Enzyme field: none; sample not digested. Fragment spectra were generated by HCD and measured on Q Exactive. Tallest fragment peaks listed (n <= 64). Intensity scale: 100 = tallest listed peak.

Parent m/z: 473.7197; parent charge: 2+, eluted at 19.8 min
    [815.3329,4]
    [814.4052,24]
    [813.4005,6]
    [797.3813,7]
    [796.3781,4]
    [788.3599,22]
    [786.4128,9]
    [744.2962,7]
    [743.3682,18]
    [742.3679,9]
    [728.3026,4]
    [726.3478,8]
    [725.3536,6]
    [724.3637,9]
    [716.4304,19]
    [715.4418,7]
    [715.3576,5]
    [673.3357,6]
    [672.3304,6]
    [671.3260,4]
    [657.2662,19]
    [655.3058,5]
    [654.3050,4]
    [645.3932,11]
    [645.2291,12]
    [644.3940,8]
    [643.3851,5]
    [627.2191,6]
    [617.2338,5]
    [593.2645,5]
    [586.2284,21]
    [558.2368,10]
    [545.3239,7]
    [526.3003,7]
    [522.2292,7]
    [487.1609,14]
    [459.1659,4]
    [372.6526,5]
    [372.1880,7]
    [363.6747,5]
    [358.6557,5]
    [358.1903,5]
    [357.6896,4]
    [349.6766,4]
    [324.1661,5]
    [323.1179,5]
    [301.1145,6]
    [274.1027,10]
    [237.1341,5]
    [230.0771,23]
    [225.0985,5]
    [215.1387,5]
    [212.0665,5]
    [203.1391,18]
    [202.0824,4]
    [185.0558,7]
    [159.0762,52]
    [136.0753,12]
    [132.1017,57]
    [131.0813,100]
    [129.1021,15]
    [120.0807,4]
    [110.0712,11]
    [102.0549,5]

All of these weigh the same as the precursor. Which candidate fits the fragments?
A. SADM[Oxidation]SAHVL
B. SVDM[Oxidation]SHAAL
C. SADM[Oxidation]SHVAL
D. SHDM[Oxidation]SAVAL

Answer: C

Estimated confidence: 0.99
Assignments: 110.0712: imm(H), 131.0813: a2+, 132.1017: y1+, 159.0762: b2+, 203.1391: y2+, 225.0985: internal-SH, 237.1341: internal-HV, 274.1027: b3+, 323.1179: b6++, 324.1661: internal-SHV, 372.6526: b7++, 487.1609: internal-DM[Oxidation]SH, 526.3003: y5+, 617.2338: a6+, 627.2191: b6-H2O+, 645.2291: b6+, 673.3357: y6+, 724.3637: y7-CH4SO+, 744.2962: b7+, 788.3599: y7+, 815.3329: b8+